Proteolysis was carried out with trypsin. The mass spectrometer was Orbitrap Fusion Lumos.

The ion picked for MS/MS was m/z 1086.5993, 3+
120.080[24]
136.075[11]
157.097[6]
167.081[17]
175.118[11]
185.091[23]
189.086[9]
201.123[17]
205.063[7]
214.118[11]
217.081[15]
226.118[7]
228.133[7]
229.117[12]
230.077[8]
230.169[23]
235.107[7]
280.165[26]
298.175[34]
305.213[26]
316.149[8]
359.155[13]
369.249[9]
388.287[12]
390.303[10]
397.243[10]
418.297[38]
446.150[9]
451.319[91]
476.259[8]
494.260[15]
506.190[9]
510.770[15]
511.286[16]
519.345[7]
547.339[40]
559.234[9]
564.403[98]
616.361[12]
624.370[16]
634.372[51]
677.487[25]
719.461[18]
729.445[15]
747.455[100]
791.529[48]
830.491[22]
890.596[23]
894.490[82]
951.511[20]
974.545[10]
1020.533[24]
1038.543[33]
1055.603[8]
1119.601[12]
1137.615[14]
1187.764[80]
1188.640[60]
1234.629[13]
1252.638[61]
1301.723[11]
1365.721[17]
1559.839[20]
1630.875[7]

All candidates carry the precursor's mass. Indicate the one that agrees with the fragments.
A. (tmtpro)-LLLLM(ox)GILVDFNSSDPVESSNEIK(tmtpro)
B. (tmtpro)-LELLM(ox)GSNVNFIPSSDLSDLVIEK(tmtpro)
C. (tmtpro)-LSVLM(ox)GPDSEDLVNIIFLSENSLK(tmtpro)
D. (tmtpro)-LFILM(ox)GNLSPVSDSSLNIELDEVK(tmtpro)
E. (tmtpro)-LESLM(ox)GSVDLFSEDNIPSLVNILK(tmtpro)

Best fit: E
How many b and y ions match? 4 for A, 3 for B, 3 for C, 3 for D and 16 for E.

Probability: 99%
Fragment annotation:
y1	451.319
y2	564.403
y3	677.487
y4	791.529
y5	890.596
y8	1187.764
b1	418.297
b2	547.339
b3	634.372
b4	747.455
b5	894.490
b6	951.511
b7	1038.543
b8	1137.615
b9	1252.638
b10	1365.721
b3-H2O	616.361
b4-H2O	729.445
b5-CH4SO	830.491
b7-CH4SO	974.545
b7-H2O	1020.533
b8-H2O	1119.601
b9-CH4SO	1188.640
b9-H2O	1234.629
b10-CH4SO	1301.723
a1	390.303
a2	519.345
a4	719.461
PS-CO internal	157.097
PS-H2O internal	167.081
PS internal	185.091
ES-CO internal	189.086
SL internal	201.123
M(ox)G internal	205.063
VN internal	214.118
ES internal	217.081
NI internal	228.133
DL internal	229.117
DN internal	230.077
FS internal	235.107
IPS-H2O internal	280.165
IPS internal	298.175
GSVD internal	359.155
PSLV internal	397.243
SEDN internal	446.150
PSLVN internal	511.286
PSLVNI internal	624.370
F immonium	120.080
intact tag	305.213